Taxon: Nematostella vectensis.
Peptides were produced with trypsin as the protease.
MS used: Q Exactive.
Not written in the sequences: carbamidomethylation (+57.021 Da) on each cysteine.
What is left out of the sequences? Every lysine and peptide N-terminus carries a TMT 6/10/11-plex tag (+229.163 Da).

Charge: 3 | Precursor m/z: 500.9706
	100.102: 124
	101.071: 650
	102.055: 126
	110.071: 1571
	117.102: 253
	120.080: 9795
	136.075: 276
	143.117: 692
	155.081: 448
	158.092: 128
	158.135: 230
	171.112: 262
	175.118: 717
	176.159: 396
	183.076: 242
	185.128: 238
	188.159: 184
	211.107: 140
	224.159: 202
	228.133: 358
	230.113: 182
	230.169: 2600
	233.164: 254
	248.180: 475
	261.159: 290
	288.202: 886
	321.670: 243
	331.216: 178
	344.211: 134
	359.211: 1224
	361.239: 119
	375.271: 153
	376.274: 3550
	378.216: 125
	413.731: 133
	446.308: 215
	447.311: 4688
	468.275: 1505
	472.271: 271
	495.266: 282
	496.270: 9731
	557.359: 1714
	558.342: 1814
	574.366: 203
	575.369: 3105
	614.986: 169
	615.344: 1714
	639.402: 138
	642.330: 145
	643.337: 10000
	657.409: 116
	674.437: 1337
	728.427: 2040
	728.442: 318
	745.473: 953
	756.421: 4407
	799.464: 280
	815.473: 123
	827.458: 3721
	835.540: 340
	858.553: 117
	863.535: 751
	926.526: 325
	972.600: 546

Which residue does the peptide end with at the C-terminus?
Lysine, symbol K.

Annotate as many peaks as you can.
* 101.07 = imm Q
* 102.06 = imm E
* 110.07 = imm H
* 120.08 = imm F
* 143.12 = int(AV-CO)
* 171.11 = int(AV)
* 185.13 = int(LA)
* 224.16 = y2 2+
* 228.13 = int(VQ)
* 230.17 = whole tag
* 233.16 = int(FL-CO)
* 261.16 = int(FL)
* 331.22 = a1
* 359.21 = b1
* 376.27 = y1
* 447.31 = y2
* 468.28 = a2
* 496.27 = b2
* 557.36 = y3-H2O
* 558.34 = y3-NH3
* 575.37 = y3
* 615.34 = a3
* 643.34 = b3
* 657.41 = y4-NH3
* 674.44 = y4
* 728.43 = a4
* 728.44 = y5-NH3
* 745.47 = y5
* 756.42 = b4
* 799.46 = a5
* 827.46 = b5
* 858.55 = y6
* 926.53 = b6

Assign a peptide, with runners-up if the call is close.
1. EHFLAVQAK | very high

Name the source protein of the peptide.
Cilia- and flagella-associated protein 45 (NEMVEDRAFT_v1g169166, A7SD44), residues 435 to 443; number of other genes with the same peptide: 1.

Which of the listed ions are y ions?
y1, y2, y3, y4, y5 and y6.

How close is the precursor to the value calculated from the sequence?
Theory gives m/z 500.9695; the error is then +2.2 ppm.